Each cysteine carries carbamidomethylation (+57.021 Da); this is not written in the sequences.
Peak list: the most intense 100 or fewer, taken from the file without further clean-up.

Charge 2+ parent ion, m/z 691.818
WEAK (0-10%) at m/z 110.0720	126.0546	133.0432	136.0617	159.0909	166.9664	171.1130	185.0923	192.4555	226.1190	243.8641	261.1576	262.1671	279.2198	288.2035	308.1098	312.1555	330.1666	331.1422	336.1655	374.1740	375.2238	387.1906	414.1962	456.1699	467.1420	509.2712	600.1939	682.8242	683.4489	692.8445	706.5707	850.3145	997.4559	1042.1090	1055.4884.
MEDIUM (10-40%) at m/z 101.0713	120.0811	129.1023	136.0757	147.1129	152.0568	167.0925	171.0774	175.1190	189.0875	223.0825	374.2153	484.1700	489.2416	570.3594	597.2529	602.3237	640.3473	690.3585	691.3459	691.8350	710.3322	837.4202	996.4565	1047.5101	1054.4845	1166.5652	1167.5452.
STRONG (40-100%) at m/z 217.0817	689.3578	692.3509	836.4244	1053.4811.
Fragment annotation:
217.0817  b2
1053.4811  y9
689.3578  y6
836.4244  y7
1054.4845  y9 isotope
189.0875  a2
1166.5652  y10
374.2153  y3
996.4565  y8
489.2416  y4
175.1190  y1
101.0713  immonium Q
837.4202  y7 isotope
120.0811  immonium F
690.3585  y6 isotope
602.3237  y5
133.0432  immonium C(cam)
1055.4884  y9 2nd isotope
997.4559  y8 isotope
331.1422  internal LGC
330.1666  b3
387.1906  b4
312.1555  b3-H2O
171.1130  internal LG
Hits:
  SELGCFSLDAQR, probability 90%
Mods: only the fixed ones
Calculated mass: 1381.6296 Da
Cleavages seen: 9 of 11
Protein: Decapping and exoribonuclease protein (DXO, O77932)
Location: 47-58
Organism: Homo sapiens
Order taken from the database: S1-E2, A10-Q11

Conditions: Species sampled: Homo sapiens. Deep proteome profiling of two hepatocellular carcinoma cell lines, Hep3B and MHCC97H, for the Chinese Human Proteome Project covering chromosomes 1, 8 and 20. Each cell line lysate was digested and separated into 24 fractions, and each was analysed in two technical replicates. Sample details: run type: fraction series; strain: MHCC97H; material: cells; health: hepatocellular carcinoma; method: Q Exactive, data-dependent LC-MS/MS; fraction: fraction 3. Fragmentation used: HCD.